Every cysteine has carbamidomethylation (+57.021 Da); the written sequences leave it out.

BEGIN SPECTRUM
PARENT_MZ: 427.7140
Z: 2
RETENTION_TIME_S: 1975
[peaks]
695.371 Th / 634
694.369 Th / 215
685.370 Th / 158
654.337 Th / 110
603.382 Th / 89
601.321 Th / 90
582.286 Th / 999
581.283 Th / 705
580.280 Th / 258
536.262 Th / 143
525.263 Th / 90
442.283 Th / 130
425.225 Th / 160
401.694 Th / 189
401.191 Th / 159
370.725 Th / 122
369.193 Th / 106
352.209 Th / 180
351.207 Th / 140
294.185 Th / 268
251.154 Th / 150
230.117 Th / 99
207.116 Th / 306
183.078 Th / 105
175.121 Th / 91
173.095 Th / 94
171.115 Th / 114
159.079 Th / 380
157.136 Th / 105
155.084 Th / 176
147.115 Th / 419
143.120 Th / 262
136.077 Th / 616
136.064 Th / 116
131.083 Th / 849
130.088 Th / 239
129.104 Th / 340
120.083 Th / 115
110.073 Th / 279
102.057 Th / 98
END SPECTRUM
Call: EATQMFK
Confidence: secure
Modified residues: none; Theoretical neutral mass: 853.4004 Da; Share of listed intensity explained: 18%; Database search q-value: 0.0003; Precursor neutral mass: 853.413 Da
Peak identities:
147.115: y1
294.185: y2
425.225: y3
654.337: y5
130.088: y1-NH3
536.262: y4-NH3
183.078: b2-H2O
102.057: a1
173.095: a2
120.083: F immonium

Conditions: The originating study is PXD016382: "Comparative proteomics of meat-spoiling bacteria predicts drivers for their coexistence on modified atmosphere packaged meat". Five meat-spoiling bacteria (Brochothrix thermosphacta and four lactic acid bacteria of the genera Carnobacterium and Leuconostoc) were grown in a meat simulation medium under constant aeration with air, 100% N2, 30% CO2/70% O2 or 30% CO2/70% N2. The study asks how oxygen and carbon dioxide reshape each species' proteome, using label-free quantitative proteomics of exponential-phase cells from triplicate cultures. Recorded for this sample: material: bacterial cells; medium: meat simulation medium; time: exponential growth phase. Protein cleavage by trypsin. Acquisition: HCD on Q Exactive HF-X.